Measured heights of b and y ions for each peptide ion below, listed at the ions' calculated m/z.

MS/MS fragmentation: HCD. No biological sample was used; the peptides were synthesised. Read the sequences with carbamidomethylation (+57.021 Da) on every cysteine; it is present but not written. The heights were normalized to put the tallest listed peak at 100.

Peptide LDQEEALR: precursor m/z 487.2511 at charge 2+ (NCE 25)
(175.1190, 30) [y1]
(229.1183, 80) [b2]
(244.6450, 2) [y4(2+)]
(288.2030, 24) [y2]
(357.1768, 28) [b3]
(359.2401, 46) [y3]
(373.1956, 74) [y6(2+)]
(430.7090, 16) [y7(2+)]
(486.2195, 11) [b4]
(488.2827, 75) [y4]
(615.2620, 3) [b5]
(617.3253, 92) [y5]
(686.2991, 3) [b6]
(745.3839, 100) [y6]
(799.3832, 1) [b7]
(860.4108, 89) [y7]

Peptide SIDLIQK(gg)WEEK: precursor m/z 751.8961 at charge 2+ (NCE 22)
(147.1128, 17) [y1]
(201.1234, 17) [b2]
(276.1554, 20) [y2]
(316.1503, 56) [b3]
(405.1980, 17) [y3]
(429.2344, 65) [b4]
(542.3184, 43) [b5]
(591.2773, 38) [y4]
(594.3246, 22) [y8(2+)]
(651.8381, 81) [y9(2+)]
(670.3770, 13) [b6]
(708.3801, 6) [y10(2+)]
(833.4152, 50) [y5]
(912.5149, 25) [b7]
(961.4738, 100) [y6]
(1074.5579, 59) [y7]
(1098.5942, 19) [b8]
(1187.6418, 17) [y8]
(1227.6368, 15) [b9]
(1302.6688, 36) [y9]
(1356.6794, 9) [b10]

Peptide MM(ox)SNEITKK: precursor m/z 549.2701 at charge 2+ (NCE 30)
(147.1128, 32) [y1]
(275.2078, 11) [y2]
(279.0832, 28) [b2]
(366.1152, 5) [b3]
(376.2554, 22) [y3]
(410.2322, 6) [y7(2+)]
(483.7499, 13) [y8(2+)]
(489.3395, 6) [y4]
(609.2007, 6) [b5]
(618.3821, 5) [y5]
(722.2848, 4) [b6]
(732.4250, 19) [y6]
(819.4570, 100) [y7]
(966.4924, 11) [y8]

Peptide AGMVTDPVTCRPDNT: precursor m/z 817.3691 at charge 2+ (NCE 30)
(234.1084, 1) [y2]
(260.1064, 61) [b3]
(359.1747, 19) [b4]
(446.1881, 6) [y4]
(460.2224, 7) [b5]
(530.2480, 16) [y9(2+)]
(575.2494, 10) [b6]
(587.7615, 2) [y10(2+)]
(602.2892, 5) [y5]
(638.2853, 1) [y11(2+)]
(762.3199, 9) [y6]
(771.3705, 3) [b8]
(863.3676, 21) [y7]
(962.4360, 6) [y8]
(1059.4888, 100) [y9]
(1174.5157, 25) [y10]
(1188.5500, 3) [b11]
(1275.5634, 38) [y11]
(1374.6318, 4) [y12]

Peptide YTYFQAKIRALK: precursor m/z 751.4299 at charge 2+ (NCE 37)
(265.1183, 61) [b2]
(487.3351, 26) [y4]
(600.4191, 30) [y5]
(728.5141, 31) [y6]
(799.5512, 95) [y7]
(927.6098, 100) [y8]
(1074.6782, 68) [y9]
(1237.7416, 39) [y10]
(1338.7892, 14) [y11]

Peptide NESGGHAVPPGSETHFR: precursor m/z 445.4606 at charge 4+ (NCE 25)
(175.1190, 2) [y1]
(230.1268, 2) [y3(2+)]
(244.0928, 11) [b2]
(280.6506, 5) [y4(2+)]
(291.6170, 1) [b6(2+)]
(310.8191, 1) [y8(3+)]
(322.1874, 3) [y2]
(327.1355, 2) [b7(2+)]
(343.1700, 45) [y9(3+)]
(376.6697, 1) [b8(2+)]
(388.6879, 4) [y6(2+)]
(417.1987, 5) [y7(2+)]
(445.5582, 4) [y12(3+)]
(459.2463, 5) [y3]
(464.5653, 1) [y13(3+)]
(465.7250, 52) [y8(2+)]
(483.5725, 14) [y14(3+)]
(512.5832, 53) [y15(3+)]
(514.2514, 100) [y9(2+)]
(555.5974, 6) [y16(3+)]
(560.2939, 7) [y4]
(563.7856, 3) [y10(2+)]
(653.2638, 2) [b7]
(689.3365, 3) [y5]
(752.3322, 2) [b8]
(776.3686, 3) [y6]
(833.3900, 7) [y7]
(930.4428, 8) [y8]

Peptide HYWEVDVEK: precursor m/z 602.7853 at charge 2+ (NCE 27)
(147.1128, 25) [y1]
(276.1554, 18) [y2]
(301.1295, 100) [b2]
(375.2238, 27) [y3]
(415.6770, 2) [b6(2+)]
(487.2088, 9) [b3]
(490.2508, 10) [y4]
(534.2559, 3) [y8(2+)]
(589.3192, 14) [y5]
(616.2514, 11) [b4]
(715.3198, 7) [b5]
(718.3618, 16) [y6]
(830.3468, 32) [b6]
(904.4411, 85) [y7]
(929.4152, 14) [b7]
(1058.4578, 13) [b8]
(1067.5044, 45) [y8]